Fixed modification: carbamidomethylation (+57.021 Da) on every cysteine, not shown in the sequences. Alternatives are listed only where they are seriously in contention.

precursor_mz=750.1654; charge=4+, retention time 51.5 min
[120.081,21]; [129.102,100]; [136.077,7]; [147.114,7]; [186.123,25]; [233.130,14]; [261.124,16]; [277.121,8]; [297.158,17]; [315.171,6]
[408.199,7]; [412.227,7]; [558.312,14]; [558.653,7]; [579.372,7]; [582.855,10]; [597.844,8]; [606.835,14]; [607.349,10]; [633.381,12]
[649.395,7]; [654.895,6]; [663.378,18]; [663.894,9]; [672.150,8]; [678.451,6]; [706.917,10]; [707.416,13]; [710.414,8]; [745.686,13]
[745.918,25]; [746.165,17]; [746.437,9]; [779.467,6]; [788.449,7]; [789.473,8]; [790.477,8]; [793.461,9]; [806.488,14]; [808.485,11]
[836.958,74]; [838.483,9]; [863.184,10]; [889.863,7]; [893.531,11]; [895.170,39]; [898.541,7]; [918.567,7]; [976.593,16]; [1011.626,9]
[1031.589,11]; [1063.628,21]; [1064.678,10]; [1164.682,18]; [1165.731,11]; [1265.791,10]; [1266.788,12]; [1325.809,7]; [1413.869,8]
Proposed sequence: EGKPPISVKFEIPYFTTSGIQVRYLK, 0.90
Modifications: none
Chemical formula: C142H221N33O38
Matched intensity: 62%
Bonds covered: 10 of 25
Taxon: Homo sapiens
Order taken from the database: E1-K3, P5-E11, P13-T16, G19-I20, Q21-V22, R23-L25
Annotated peaks:
147.114,y1
579.372,y4
806.488,y6
976.593,y8
1063.628,y9
1164.682,y10
836.958,y14++
558.312,y14+++
895.170,y23+++
315.171,b3
412.227,b4
606.835,b11++
663.378,b12++
129.102,y1-H2O
789.473,y6-NH3
297.158,b3-H2O
745.918,precursor-NH3++++
186.123,GK internal
233.130,PY-CO internal
261.124,PY internal
277.121,FE internal
120.081,imm. F
136.077,imm. Y
746.165,precursor-NH3++++ isotope

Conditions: organism=Homo sapiens. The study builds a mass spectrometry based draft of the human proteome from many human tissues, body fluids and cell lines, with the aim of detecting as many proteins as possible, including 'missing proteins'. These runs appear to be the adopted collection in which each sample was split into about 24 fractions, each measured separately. Digest: trypsin. Dissociation method: HCD.